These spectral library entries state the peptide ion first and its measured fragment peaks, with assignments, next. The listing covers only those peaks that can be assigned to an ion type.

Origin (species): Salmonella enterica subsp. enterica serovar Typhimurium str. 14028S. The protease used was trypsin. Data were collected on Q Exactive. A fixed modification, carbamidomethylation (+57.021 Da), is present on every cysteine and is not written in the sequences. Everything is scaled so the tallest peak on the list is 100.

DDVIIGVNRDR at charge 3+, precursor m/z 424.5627
88.040 3 a1
171.113 2 internal IG
175.119 9 y1
185.165 18 internal VI-28
199.180 5 internal II-28
203.066 9 a2
213.160 7 internal VI
227.175 2 internal II
231.061 13 b2
330.131 5 b3
543.264 3 y4-17
699.353 9 y6-17
716.379 22 y6
811.446 4 y7-18
812.430 4 y7-17
829.464 66 y7
942.548 100 y8
1041.617 41 y9
1156.634 7 y10
ID confidence: 99%

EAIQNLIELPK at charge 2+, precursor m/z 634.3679
201.088 33 b2
211.144 30 internal LP
244.166 75 y2
599.378 54 y5
651.353 46 b6-18
712.472 47 y6
826.500 100 y7
954.558 46 y8
ID confidence: 99%

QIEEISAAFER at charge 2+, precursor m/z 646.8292
175.119 15 y1
214.156 33 a2
332.160 11 y6-17^2
483.211 17 b4-17
500.235 16 b4
593.307 20 y5
680.331 93 y6
793.420 41 y7
922.460 36 y8
1051.505 100 y9
ID confidence: 99%